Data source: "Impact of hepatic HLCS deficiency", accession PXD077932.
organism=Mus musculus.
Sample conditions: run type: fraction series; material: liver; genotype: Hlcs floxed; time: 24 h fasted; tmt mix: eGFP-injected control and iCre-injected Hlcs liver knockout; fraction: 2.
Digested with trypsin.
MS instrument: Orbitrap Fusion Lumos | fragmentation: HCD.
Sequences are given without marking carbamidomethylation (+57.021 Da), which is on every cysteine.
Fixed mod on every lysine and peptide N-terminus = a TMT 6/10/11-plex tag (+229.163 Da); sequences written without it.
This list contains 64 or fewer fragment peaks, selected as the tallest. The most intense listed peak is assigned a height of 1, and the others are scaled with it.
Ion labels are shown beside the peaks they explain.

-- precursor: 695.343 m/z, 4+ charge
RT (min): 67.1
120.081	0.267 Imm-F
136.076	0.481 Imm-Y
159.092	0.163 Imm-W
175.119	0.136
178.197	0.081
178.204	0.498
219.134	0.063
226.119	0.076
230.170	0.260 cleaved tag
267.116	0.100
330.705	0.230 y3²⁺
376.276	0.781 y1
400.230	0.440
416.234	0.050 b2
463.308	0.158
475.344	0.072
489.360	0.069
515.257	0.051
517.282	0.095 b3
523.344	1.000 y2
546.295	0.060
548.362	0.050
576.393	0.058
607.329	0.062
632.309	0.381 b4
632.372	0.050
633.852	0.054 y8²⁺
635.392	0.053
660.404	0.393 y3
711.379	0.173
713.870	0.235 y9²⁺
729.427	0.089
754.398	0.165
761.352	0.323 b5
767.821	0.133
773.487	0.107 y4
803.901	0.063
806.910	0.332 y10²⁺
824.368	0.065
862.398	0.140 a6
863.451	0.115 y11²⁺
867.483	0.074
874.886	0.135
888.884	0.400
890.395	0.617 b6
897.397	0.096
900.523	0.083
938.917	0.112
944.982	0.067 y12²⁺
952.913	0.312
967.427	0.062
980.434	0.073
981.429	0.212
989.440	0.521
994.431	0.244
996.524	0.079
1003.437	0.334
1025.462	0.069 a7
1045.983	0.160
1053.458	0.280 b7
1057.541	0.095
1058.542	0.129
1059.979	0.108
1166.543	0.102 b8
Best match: GETDEEYLWCIEQTLHFK, carrying a sodium ion in place of a proton (+21.982 Da) at an undetermined site
Match confidence: 90%
Neutral mass: 2777.343 Da